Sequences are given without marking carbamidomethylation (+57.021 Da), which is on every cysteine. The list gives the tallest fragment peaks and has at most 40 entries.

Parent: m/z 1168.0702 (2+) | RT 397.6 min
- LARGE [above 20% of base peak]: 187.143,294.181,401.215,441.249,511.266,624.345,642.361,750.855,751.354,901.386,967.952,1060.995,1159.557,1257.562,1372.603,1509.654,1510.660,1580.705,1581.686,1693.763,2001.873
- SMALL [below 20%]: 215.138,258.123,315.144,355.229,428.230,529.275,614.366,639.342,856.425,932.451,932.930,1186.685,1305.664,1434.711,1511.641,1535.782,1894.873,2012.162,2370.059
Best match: TIWAGILAHDNIEDETDFFK
Probability: 99%
Modifications: none; Formula: C107H155N25O34; Monoisotopic mass: 2334.1168 Da; Error: +3.9 ppm; Explained intensity: 68%; Cleavages seen: 12 of 19; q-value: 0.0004; Protein: 10-formyltetrahydrofolate dehydrogenase (TRIADDRAFT_37496, B3RUH8); Measured neutral mass: 2334.126 Da
Peaks accounted for: 294.181 y2; 441.249 y3; 901.386 y7; 1257.562 y10; 1372.603 y11; 1509.654 y12; 1580.705 y13; 1693.763 y14; 932.451 y16^2; 967.952 y17^2; 1060.995 y18^2; 215.138 b2; 401.215 b3; 529.275 b5; 642.361 b6; 1434.711 b13; 1894.873 b17; 511.266 b5-18; 624.345 b6-18; 187.143 a2; 614.366 a6; 1159.557 precursor-17^2; 258.123 internal WA; 315.144 internal WAG; 428.230 internal IWAG; 1510.660 y12+i

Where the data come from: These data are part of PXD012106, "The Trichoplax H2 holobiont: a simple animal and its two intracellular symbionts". The sample was taken from Trichoplax sp. H2. Experimental condition: material: whole animals. The proteins had been digested by trypsin. Fragmentation: HCD; instrument: Q Exactive.